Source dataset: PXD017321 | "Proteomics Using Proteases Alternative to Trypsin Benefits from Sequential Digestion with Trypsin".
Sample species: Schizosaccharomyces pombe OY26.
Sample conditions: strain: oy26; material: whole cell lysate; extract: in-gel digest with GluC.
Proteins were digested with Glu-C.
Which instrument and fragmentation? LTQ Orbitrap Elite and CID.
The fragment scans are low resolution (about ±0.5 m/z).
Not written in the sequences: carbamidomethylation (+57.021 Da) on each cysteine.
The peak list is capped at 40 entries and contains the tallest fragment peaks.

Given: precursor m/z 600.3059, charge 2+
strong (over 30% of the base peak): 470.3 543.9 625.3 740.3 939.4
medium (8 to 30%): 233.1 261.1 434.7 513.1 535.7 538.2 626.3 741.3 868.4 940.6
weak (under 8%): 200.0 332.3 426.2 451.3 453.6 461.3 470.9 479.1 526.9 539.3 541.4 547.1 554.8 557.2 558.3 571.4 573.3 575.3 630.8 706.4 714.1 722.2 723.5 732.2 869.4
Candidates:
* LFAKDSSRFE	high, 99%
Modified residues: none | Monoisotopic mass: 1198.5982 Da | Precursor error: -0.8 ppm | Backbone bonds with an ion: 7 of 9 | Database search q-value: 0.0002 | From protein: Glucose-6-phosphate isomerase (pgi1, P78917) | Residues: 31-40 | Taxon: Schizosaccharomyces pombe | Measured neutral mass: 1198.597 Da
Assignments: 451.3 (y3); 538.2 (y4); 625.3 (y5); 740.3 (y6); 868.4 (y7); 434.7 (y7++); 939.4 (y8); 470.3 (y8++); 543.9 (y9++); 261.1 (b2); 575.3 (b5); 722.2 (y6-H2O); 557.2 (b5-H2O); 233.1 (a2); 539.3 (y4 isotope); 626.3 (y5 isotope); 741.3 (y6 isotope); 869.4 (y7 isotope)